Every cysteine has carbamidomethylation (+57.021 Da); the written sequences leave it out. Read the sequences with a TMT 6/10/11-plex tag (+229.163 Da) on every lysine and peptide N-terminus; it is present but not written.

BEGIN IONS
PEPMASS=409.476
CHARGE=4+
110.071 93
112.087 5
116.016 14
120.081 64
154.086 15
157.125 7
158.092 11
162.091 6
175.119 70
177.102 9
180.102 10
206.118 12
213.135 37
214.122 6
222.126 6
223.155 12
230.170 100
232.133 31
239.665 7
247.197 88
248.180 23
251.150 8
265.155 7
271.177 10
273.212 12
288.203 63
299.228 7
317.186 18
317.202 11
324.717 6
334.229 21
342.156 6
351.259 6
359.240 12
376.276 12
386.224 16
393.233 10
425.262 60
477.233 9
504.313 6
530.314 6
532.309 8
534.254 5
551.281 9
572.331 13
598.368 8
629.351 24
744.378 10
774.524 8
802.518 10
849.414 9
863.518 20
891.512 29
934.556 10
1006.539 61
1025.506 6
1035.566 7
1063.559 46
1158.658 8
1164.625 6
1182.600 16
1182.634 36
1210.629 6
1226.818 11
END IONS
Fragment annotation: imm H 110.07 | imm R-NH3 112.09 | imm F 120.08 | y(1)-NH3 158.09 | y(1) 175.12 | y(3)++ 213.14 | int. HI-CO 223.16 | cleaved tag 230.17 | int. HI 251.15 | y(2)-NH3 271.18 | y(2) 288.20 | b(1) 317.20 | int. GFH 342.16 | y(3) 425.26 | b(2) 477.23 | int. GKD 530.31 | b(3) 534.25 | y(4) 572.33 | y(5) 629.35 | y(6) 744.38 | a(4) 863.52 | b(4) 891.51 | b(5) 1006.54 | a(6) 1035.57 | b(6) 1063.56 | y(8) 1158.66 | a(7) 1182.63 | b(7) 1210.63
Peptide: SCGKDGFHIR [0.99]
PTMs: only the fixed ones
Monoisotopic mass: 1633.8764 Da
Protein: Large ribosomal subunit protein uL16 (RPL10, P27635)
Protein's organism: Homo sapiens
Stretches of unproven order: none

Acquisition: Sample: Homo sapiens. Experimental condition: material: esophageal biopsy; multiplexed: Barrett's esophagus, paired adjacent normal and non-Barrett's control biopsies. The peptides result from digestion with trypsin. Acquisition instrument: Q Exactive HF-X. Fragment m/z values are singly charged equivalents where a charge could be assigned, and as recorded otherwise.